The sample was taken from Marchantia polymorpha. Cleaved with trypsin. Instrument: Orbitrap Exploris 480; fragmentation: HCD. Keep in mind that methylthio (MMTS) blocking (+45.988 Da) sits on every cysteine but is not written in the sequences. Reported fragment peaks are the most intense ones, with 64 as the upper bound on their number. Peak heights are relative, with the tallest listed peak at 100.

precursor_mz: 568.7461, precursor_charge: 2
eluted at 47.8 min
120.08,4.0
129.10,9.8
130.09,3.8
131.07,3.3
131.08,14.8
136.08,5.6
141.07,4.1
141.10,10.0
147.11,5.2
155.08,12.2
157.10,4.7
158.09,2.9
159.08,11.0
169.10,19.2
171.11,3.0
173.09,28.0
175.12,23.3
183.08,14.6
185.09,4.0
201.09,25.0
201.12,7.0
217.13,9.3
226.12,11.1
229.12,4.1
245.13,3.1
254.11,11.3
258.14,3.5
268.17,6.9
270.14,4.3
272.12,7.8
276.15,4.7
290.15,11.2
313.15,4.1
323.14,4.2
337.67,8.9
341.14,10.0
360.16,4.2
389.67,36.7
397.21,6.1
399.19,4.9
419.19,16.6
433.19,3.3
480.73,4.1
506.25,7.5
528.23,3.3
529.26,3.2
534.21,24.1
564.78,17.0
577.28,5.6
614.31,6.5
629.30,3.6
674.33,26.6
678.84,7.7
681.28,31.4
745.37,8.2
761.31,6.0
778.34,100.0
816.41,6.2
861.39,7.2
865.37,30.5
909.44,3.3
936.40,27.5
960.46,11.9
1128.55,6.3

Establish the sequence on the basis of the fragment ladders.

For the precursor at m/z 568.7461 in charge state 2+, the neutral mass is 1135.478 Da.

y ladder, read from the C-terminal end, beginning with water plus a proton (19.018):
y1 175.12: +156.10 = R
y2 290.15: +115.03 = D
y3 419.19: +129.04 = E
y4 534.21: +115.02 = D
y5 681.28: +147.07 = F
y6 778.34: +97.06 = P
y7 865.37: +87.03 = S
y8 936.40: +71.03 = A
Final y -> MH+: 200.08 = possibly A + E (order not shown)

For the b series, read from the N-terminus and start from a proton (1.007):
b2 201.09: +200.08 = possibly A + E (order not shown)
b3 272.12: +71.03 = A

What the steps support is [gap 200.08]ASPFDEDR; they leave the rest open.

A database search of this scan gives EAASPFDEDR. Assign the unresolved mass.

- EA: calculated 200.080, observed 200.08
The peptide's calculated mass is 1135.478 Da.

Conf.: 99%
Explained peaks: y6 778.34; y6^2 389.67; y5 681.28; y7 865.37; a2 173.09; y8 936.40; b2 201.09; y4 534.21; y1 175.12; y3 419.19; int(AS-28) 131.08; b2-18 183.08; b3-18 254.11; y2 290.15; int(AS) 159.08; y5^2 341.14; int(PF-28) 217.13; b3 272.12; y6-17 761.31; int(SP-28) 157.10; int(AS-18) 141.07; int(SP) 185.09; imm. F 120.08; y7^2 433.19; int(PF) 245.13; y1-17 158.09
Looks chimeric with: KKDTSGEDVPAVEVAAPATEEK (4+, m/z 568.54): y1 147.11; y2 276.15; y4 506.25; y5 577.28; y6 674.33; y7 745.37; y8 816.41; b8 861.39; b9 960.46; b11 1128.55